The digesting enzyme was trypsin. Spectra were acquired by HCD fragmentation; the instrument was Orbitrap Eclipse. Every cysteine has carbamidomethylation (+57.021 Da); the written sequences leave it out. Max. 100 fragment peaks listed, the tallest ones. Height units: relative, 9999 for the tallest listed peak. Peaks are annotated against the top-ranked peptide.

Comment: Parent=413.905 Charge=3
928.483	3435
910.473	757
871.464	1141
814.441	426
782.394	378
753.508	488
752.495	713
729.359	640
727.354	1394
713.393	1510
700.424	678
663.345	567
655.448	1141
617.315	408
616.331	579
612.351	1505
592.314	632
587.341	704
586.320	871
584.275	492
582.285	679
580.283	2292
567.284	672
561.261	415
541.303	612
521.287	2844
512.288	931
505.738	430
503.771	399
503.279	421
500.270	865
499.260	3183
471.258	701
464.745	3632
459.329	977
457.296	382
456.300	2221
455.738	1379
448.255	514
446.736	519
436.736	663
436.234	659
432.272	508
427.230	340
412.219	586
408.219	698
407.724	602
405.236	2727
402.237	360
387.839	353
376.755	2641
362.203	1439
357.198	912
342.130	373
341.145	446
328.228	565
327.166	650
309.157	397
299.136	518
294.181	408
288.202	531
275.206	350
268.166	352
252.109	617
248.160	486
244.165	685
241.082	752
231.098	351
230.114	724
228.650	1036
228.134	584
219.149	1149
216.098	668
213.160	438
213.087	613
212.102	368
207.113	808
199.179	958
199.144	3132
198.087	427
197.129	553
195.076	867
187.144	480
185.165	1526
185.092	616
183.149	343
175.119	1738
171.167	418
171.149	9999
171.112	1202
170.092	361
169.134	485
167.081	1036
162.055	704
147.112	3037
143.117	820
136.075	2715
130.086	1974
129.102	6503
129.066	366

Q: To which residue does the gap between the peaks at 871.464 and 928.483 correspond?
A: Gap 57.019: glycine (G), residue mass 57.021.

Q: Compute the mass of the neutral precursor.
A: The calculation (m/z − 1.00728) × 3 returns 1238.693 Da.

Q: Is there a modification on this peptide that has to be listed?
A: No modifications to list.

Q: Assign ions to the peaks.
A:
171.149	a2
129.102	y1-H2O
464.745	y9++
928.483	y9
499.260	y4
199.144	b2
147.112	y1
521.287	y10++
130.086	y1-NH3
713.393	y6
612.351	y5
362.203	y3
455.738	y9-H2O++
871.464	y8
512.288	y10-H2O++
357.198	y6++
910.473	y9-H2O
216.098	int(GGT)
436.736	y8++ isotope
436.234	y8++
407.724	y7++
228.134	int(LGG)
248.160	y2
198.087	int(GGT-H2O)
814.441	y7
427.230	y8-H2O++

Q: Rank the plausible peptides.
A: VVLGGTTIHNTK [99%]